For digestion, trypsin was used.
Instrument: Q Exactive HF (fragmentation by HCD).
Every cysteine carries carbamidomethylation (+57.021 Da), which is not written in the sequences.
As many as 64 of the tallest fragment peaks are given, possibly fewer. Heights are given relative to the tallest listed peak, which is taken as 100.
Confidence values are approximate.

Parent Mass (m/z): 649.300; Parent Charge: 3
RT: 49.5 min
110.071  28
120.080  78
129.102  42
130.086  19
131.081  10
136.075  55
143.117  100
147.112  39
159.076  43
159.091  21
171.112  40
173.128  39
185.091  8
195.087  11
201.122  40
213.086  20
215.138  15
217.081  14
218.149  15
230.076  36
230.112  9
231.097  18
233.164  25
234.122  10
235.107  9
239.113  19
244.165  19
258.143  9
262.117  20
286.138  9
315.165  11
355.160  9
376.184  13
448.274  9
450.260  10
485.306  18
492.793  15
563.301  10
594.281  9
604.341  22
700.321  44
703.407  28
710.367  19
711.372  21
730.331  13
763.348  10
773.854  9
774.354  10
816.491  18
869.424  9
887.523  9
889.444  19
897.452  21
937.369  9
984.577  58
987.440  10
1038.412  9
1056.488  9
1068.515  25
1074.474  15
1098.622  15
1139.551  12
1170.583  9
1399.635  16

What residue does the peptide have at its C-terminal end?
Lysine (K)

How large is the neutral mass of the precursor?
1944.878 Da, from (m/z − 1.00728) × 3.

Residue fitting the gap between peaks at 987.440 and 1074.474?
The observed gap, 87.034, agrees with the residue mass of serine (S), 87.032.

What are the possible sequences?
  AVDNFPDLSSHNNWMAK (near certain, 99%)

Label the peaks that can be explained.
| m/z | ion |
|---|---|
| 143.12 | a2 |
| 120.08 | F immonium |
| 700.32 | y12++ |
| 129.10 | y1-H2O |
| 201.12 | y2-NH3 |
| 171.11 | b2 |
| 147.11 | y1 |
| 110.07 | H immonium |
| 159.09 | W immonium |
| 130.09 | y1-NH3 |
| 1399.64 | y12 |
| 218.15 | y2 |
| 1074.47 | y9 |
| 763.35 | y6 |
| 987.44 | y8 |
| 774.35 | y13++ M+1 |
| 773.85 | y13++ |
| 286.14 | b3 |
| 594.28 | y10++ |
| 258.14 | a3 |

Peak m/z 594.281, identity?
Ion y10++ is the peak at m/z 594.281: the last 10 residues (LSSHNNWMAK), charge 2+.

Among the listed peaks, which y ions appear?
y1, y2, y6, y8, y9, y10, y12 and y13.

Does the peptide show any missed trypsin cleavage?
Missed sites: 0.